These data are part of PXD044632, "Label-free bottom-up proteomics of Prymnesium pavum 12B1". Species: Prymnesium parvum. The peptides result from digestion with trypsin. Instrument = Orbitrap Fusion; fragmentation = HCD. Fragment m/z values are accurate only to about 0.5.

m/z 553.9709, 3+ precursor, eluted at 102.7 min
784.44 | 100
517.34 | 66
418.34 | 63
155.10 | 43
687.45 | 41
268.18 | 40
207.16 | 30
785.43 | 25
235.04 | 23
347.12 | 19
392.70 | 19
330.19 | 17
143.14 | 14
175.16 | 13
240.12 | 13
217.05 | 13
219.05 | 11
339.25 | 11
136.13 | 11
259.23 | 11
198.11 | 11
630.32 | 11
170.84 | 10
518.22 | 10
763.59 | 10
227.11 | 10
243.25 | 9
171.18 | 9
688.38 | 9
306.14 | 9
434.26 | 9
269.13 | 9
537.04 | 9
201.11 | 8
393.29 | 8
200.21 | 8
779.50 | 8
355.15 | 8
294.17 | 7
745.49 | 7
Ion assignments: 175.16 [y(1) +R], 347.12 [y(3) +AT], 418.34 [y(4) +A], 517.34 [y(5) +V], 630.32 [y(6) +I], 687.45 [y(7) +G], 784.44 [y(8) +P], 392.70 [y(8)^2], 235.04 [b(2) +SF], 306.14 [b(3) +A], 434.26 [b(4) +Q], 763.59 [b(7) +SEL], 330.19 [y(3)-NH3], 217.05 [b(2)-H2O], 745.49 [b(7)-H2O], 207.16 [a(2)], 259.23 [y(5)^2 or y(2)-NH3], 518.22 [y(5) isotope], 688.38 [y(7) isotope], 785.43 [y(8) isotope]
Putative peptide: SFAQSELLPGIVAATR [99%]
Mods: none
Precursor error: -5.0 ppm
Share of listed intensity explained: 66%
Cleavages seen: 11 of 15
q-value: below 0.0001
From protein: glutaryl-CoA dehydrogenase (ETF) (AB1Y20_018580, A0AB34JSN5)
Species: Prymnesium parvum
Observed mass: 1658.891 Da
Order not fixed by the main ion series: S1-F2, S5-L7, A14-T15